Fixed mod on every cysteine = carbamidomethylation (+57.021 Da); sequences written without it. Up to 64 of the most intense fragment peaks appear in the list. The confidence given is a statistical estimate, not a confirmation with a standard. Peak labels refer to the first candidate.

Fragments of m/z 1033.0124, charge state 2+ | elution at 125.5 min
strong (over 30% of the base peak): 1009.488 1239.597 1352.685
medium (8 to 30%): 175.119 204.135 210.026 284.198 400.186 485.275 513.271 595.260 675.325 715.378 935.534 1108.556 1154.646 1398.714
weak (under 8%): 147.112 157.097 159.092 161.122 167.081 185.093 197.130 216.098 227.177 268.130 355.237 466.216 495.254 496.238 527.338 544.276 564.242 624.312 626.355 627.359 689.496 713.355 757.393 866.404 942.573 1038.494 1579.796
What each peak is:
1009.49  y9
1239.60  y11
1352.69  y12
1108.56  y10
513.27  int PSTNL
400.19  int PSTN
595.26  y5
204.14  y2
544.28  int PAFVE
466.22  y4
1579.80  y14
713.36  b7
216.10  int TN
185.09  int PS
227.18  int LL
626.36  int PSTNLL
157.10  int PS-28
147.11  y1
197.13  int VP
167.08  int PS-18
496.24  y9-18(2+)
Sequence: AEPSTNLLMVPAFVEMMGK
How sure: 99%
Next best: -
Mass error: +0.4 ppm | Matched intensity: 60% | Bond coverage: 9 of 18 | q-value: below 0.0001 | Stretches of unproven order: A1-T5, N6-L7, P11-V14

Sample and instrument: The digestion used trypsin. Instrument for these spectra: Q Exactive.